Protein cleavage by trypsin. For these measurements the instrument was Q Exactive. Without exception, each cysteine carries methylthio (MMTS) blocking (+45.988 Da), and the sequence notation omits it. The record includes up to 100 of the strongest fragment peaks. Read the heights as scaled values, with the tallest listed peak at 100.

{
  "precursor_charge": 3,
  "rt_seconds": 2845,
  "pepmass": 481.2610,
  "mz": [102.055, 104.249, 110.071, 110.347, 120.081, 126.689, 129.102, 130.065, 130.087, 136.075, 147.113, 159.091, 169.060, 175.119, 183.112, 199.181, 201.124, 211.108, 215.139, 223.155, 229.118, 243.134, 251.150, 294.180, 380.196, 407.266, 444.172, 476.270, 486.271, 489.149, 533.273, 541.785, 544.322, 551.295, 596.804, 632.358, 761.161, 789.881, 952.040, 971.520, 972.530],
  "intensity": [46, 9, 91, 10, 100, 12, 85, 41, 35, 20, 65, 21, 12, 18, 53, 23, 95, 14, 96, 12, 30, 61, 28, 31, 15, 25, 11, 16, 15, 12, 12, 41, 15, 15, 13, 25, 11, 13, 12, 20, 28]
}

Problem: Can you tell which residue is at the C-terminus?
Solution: Lysine (K)

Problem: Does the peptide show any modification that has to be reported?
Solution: None to report.

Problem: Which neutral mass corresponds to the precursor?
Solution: 1440.761 Da, from (m/z − 1.00728) × 3.

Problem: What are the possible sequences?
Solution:
1. IEVEGQELHLFK (confident)

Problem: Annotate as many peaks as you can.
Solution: immonium E (102.06), immonium H (110.07), immonium F (120.08), y1-H2O (129.10), y1-NH3 (130.09), y1 (147.11), int(EV-CO) (201.12), int(EV-H2O) (211.11), a2 (215.14), int(LH-CO) (223.16), int(EV) (229.12), b2 (243.13), int(LH) (251.15), y2 (294.18), int(ELH) (380.20), y3 (407.27), int(EGQE) (444.17), y8^2 (486.27), y9-H2O^2 (541.79), y4 (544.32), y8 (971.52)

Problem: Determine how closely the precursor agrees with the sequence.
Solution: The calculated m/z is 481.2610, so the error is -0.1 ppm.

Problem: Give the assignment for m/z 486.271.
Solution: m/z 486.271, ion y8^2, the last 8 residues (GQELHLFK), charge 2+.